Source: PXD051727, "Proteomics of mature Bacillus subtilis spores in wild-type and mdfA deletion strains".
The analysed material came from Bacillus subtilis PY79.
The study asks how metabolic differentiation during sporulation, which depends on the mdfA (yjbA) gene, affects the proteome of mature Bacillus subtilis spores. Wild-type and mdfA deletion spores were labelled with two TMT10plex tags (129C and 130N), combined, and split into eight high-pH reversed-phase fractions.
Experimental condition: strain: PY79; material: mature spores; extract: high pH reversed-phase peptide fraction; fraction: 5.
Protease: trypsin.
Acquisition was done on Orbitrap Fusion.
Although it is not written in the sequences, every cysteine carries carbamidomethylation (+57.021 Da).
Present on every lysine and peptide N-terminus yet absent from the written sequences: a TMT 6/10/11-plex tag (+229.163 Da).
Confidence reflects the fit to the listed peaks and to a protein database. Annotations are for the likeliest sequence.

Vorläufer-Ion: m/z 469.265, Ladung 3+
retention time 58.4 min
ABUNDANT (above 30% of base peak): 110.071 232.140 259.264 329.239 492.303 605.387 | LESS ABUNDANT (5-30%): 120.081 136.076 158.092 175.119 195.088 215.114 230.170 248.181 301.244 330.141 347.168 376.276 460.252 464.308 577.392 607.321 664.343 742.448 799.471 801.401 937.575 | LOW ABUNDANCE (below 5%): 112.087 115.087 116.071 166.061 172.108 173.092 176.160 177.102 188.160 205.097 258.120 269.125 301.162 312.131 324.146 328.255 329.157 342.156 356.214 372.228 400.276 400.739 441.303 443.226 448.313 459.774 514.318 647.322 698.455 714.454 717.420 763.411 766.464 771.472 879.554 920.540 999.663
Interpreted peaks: {"175.119": "y1 +R", "232.140": "y2 +G", "347.168": "y3 +D", "460.252": "y4 +L", "607.321": "y5 +F", "664.343": "y6 +G", "801.401": "y7 +H", "329.239": "b1 +V", "492.303": "b2 +Y", "605.387": "b3 +I", "742.448": "b4 +H", "799.471": "b5 +G", "158.092": "y1-NH3", "215.114": "y2-NH3", "329.157": "y3-H2O", "330.141": "y3-NH3", "443.226": "y4-NH3", "647.322": "y6-NH3", "301.244": "a1", "464.308": "a2", "577.392": "a3", "714.454": "a4", "771.472": "a5", "177.102": "internal GF-CO", "195.088": "internal HG", "205.097": "internal GF", "342.156": "internal HGF", "110.071": "immonium H", "112.087": "immonium R-NH3", "120.081": "immonium F", "136.076": "immonium Y", "230.170": "tag ion"}
Putative peptide: VYIHGFLDGR
How sure: 0.99
Explained intensity: 83%
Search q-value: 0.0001